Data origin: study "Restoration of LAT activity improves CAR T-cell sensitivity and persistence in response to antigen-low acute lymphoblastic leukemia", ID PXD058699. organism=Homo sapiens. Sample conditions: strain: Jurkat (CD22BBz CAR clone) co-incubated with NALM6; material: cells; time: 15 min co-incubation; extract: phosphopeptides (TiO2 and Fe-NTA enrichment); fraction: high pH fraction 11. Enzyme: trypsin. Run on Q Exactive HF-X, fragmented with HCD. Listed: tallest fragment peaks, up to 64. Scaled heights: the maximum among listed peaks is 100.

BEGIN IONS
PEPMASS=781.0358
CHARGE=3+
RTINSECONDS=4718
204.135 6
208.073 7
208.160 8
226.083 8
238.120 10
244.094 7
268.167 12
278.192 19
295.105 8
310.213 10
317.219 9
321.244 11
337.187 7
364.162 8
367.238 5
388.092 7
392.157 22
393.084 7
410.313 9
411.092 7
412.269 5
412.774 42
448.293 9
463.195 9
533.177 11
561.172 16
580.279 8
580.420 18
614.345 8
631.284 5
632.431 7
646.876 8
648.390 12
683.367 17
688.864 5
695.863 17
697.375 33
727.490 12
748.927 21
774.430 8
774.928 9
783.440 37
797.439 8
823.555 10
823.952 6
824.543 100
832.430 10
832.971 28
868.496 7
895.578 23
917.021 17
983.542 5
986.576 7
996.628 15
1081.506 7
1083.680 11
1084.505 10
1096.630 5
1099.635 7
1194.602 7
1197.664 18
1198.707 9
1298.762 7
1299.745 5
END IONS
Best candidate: ENS[Phospho]PAVS[Phospho]PTTNSTAPFGLK[Label:2H(4)]PR[Label:13C(6)]
Confidence: 0.98
Alternative assignments: none
Modified residues: phosphorylation on S3, phosphorylation on S7, a SILAC label on K19 and a heavy SILAC label on R21
Mass error: +2.5 ppm
Organism: Homo sapiens
Observed mass: 2340.086 Da
Residues the ladder does not order: E1-N2, P4-V6, P8-T9, T10-S12, G17-L18, P20-R21
Marked peaks: 226.083 b_2-H2O; 244.094 b_2; 268.167 int PAV; 278.192 y_2; 393.084 b_3-H2O; 410.313 y_3; 411.092 b_3; 412.774 y_7^2+; 448.293 y_8^2+; 561.172 b_5-H2O; 580.279 b_6-H3PO4; 580.420 y_5; 727.490 y_6; 748.927 y_14^2+; 783.440 y_15-H3PO4^2+; 824.543 y_7; 832.430 y_15^2+; 832.971 y_16-H3PO4^2+; 868.496 y_17-H3PO4^2+; 895.578 y_8; 917.021 y_18-H3PO4^2+; 996.628 y_9; 1298.762 y_12